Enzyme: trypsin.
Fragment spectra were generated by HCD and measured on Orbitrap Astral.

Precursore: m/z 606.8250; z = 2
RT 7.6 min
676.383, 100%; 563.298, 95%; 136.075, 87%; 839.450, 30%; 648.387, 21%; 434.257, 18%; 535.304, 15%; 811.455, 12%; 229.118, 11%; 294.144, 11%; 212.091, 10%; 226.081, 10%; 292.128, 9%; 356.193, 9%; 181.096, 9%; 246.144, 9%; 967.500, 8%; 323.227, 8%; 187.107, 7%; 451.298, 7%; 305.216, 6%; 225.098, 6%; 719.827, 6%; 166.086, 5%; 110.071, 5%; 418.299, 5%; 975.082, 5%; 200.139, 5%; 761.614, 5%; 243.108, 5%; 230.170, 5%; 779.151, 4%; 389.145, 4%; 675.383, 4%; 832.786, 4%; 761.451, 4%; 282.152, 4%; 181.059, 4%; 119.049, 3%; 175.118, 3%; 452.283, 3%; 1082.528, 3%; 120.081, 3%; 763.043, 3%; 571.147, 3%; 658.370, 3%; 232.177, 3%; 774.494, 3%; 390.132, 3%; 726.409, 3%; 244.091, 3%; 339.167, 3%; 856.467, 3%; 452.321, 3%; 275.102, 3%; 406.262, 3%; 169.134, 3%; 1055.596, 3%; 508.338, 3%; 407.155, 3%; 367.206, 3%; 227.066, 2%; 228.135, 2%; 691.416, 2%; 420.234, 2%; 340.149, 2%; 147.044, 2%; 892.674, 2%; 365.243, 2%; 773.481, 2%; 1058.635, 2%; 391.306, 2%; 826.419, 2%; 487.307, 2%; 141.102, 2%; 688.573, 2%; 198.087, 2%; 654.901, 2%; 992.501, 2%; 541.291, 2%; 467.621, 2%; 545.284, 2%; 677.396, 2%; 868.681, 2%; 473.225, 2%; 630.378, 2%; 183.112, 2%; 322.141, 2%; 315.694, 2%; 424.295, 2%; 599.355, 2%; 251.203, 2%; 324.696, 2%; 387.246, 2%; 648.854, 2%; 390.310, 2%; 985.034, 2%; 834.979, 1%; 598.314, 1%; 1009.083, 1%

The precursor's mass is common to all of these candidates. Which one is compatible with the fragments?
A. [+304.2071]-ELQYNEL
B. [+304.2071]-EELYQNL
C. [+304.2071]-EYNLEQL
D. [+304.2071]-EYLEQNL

B ([+304.2071]-EELYQNL).

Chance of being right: 85%
Interpreted peaks:
246.144 y(2)
434.257 b(1)
563.298 b(2)
676.383 b(3)
839.450 b(4)
967.500 b(5)
228.135 y(2)-H2O
229.118 y(2)-NH3
356.193 y(3)-H2O
545.284 b(2)-H2O
658.370 b(3)-H2O
406.262 a(1)
535.304 a(2)
648.387 a(3)
811.455 a(4)
598.314 parent-NH3^2
243.108 int QN
292.128 int YQ
136.075 imm(Y)
305.216 tag ion